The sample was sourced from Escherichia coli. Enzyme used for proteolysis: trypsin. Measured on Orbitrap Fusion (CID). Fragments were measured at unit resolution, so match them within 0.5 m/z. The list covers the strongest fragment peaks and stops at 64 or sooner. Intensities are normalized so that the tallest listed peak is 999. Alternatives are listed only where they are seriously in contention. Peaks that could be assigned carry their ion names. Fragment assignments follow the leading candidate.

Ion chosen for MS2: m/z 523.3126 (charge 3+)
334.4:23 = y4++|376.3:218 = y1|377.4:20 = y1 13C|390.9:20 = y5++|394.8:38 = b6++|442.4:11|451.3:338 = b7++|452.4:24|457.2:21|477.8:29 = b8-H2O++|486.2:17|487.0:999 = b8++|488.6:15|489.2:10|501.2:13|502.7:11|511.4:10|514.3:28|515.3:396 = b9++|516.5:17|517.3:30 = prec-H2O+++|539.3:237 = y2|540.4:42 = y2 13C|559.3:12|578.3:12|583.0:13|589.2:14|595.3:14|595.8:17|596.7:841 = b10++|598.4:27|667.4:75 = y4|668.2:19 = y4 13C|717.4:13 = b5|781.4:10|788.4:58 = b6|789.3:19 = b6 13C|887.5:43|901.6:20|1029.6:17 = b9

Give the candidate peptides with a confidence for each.
(tmt)-VTESAALAGYK(tmt)
Probability: 0.99

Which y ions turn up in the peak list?
y1, y2, y4 and y5.